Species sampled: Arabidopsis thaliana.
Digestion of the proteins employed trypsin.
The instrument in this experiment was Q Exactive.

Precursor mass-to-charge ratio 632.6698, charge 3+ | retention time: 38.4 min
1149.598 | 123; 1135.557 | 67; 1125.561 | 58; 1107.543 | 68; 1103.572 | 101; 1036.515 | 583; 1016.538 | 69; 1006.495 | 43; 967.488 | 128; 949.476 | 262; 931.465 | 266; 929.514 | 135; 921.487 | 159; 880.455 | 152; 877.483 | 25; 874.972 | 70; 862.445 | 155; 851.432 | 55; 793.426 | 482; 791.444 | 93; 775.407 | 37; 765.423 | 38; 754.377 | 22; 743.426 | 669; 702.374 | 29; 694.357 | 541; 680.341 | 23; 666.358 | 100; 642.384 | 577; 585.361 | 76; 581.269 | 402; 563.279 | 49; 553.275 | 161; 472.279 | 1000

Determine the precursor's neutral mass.
1894.988 Da; that is (m/z − 1.00728) times 3.

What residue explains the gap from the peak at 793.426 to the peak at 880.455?
A gap of 87.029 fits serine (S), residue mass 87.032.

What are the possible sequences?
SDIQHIVSSWTGIPVEK - 0.99

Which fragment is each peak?
y4	472.279
a5	553.275
b5	581.269
y5	585.361
y6	642.384
a6	666.358
b6	694.357
y7	743.426
a7	765.423
b7-18	775.407
b7	793.426
b8-18	862.445
b8	880.455
y8	929.514
b9-18	949.476
b9	967.488
y9	1016.538
y10	1103.572
b10-18	1135.557